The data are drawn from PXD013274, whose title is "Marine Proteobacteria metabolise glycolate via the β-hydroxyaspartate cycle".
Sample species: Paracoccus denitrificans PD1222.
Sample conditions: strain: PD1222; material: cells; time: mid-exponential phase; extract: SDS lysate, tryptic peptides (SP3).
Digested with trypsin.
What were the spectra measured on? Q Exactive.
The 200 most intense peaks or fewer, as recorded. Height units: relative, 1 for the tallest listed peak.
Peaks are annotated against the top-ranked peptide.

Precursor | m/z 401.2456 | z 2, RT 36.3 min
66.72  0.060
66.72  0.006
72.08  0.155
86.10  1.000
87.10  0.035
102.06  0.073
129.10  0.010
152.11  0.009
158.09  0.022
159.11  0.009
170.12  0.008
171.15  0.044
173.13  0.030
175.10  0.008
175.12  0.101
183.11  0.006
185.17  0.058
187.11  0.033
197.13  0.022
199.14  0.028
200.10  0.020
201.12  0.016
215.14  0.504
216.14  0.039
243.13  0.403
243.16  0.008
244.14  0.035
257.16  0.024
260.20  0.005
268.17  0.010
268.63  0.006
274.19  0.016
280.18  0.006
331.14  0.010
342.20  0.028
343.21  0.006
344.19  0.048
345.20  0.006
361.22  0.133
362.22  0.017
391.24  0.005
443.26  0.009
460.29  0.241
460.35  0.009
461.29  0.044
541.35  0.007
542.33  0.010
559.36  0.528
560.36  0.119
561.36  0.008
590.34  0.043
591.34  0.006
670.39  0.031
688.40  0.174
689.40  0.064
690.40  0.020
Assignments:
m/z 72.08: imm V
m/z 86.10: imm L/I
m/z 87.10: imm L/I M+1
m/z 102.06: imm E
m/z 158.09: y1-17
m/z 159.11: int. VS-28
m/z 171.15: int. VV-28
m/z 175.12: y1
m/z 187.11: int. VS
m/z 199.14: int. VV
m/z 215.14: a2
m/z 216.14: a2 M+1
m/z 243.13: b2
m/z 244.14: b2 M+1
m/z 257.16: y2-17
m/z 274.19: y2
m/z 280.18: y5(2+)
m/z 342.20: b3
m/z 343.21: y3-18
m/z 344.19: y3-17
m/z 345.20: y3-17 M+1
m/z 361.22: y3
m/z 362.22: y3 M+1
m/z 443.26: y4-17
m/z 460.29: y4
m/z 461.29: y4 M+1
m/z 542.33: y5-17
m/z 559.36: y5
m/z 560.36: y5 M+1
m/z 561.36: y5 M+2
m/z 670.39: y6-18
m/z 688.40: y6
m/z 689.40: y6 M+1
m/z 690.40: y6 M+2
Top hit: LEVVSVR - 99%
Share of listed intensity explained: 92%; Backbone bonds with an ion: 6 of 6; From protein: Electron transfer flavoprotein subunit beta (etfB, P38975); Location: 219-225; Taxon: Paracoccus denitrificans; Order not fixed by the main ion series: none